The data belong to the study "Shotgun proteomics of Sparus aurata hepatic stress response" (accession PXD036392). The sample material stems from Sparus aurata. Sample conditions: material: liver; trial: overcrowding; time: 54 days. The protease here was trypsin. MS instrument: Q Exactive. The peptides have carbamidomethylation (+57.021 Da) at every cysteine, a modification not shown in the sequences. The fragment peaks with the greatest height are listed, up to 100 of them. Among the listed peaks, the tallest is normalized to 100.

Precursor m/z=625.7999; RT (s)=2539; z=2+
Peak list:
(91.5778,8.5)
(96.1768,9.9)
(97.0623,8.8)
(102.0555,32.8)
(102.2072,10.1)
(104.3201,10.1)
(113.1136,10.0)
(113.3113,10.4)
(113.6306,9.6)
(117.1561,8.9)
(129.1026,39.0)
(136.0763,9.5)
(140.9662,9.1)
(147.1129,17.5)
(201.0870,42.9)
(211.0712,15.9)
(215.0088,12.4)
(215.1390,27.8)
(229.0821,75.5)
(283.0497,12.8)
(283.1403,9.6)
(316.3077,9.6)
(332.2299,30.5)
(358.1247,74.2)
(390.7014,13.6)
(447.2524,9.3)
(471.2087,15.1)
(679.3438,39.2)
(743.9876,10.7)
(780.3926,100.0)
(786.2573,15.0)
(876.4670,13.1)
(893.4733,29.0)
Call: [Formyl]-EAEITTMDGKK - very likely, 85%
PTMs: formylation on the N-terminus; Formula: C51H87N13O21S; Share of listed intensity explained: 75%; Cleavages seen: 7 of 10; Measured neutral mass: 1249.585 Da
Fragment annotation: immonium E (102.0555), y1-H2O (129.1026), y1 (147.1129), a2 (201.0870), b2-H2O (211.0712), internal IT (215.1390), b2 (229.0821), y3 (332.2299), b3 (358.1247), y7 2+ (390.7014), y4 (447.2524), b4 (471.2087), y6 (679.3438), y7 (780.3926), y8 (893.4733)